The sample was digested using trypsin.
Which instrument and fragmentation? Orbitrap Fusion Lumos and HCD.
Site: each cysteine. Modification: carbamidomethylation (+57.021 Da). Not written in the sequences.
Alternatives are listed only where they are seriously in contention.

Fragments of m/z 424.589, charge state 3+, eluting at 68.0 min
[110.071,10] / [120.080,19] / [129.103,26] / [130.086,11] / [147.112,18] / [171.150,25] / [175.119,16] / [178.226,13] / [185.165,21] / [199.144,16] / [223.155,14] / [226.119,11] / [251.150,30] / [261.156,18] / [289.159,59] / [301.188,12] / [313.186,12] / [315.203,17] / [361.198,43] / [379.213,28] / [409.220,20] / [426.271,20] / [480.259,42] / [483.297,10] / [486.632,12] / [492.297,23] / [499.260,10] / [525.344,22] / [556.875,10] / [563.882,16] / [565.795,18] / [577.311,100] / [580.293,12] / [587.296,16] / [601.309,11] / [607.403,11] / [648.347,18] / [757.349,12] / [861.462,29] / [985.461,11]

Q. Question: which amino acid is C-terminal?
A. R = arginine.

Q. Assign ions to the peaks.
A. 175.119: y1 | 409.220: y3 | 480.259: y4 | 577.311: y5 | 289.159: y5²⁺ | 648.347: y6 | 861.462: y9 | 199.144: b2 | 525.344: b6 | 171.150: a2 | 313.186: internal-VGGV | 120.080: imm F

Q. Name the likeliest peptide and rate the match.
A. VVLVGGVAPASFR
Posterior probability: 0.99
Alternatives: none in contention

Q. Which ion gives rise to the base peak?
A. That's y5 at m/z 577.311, in other words the last 5 residues (PASFR), charge 1+.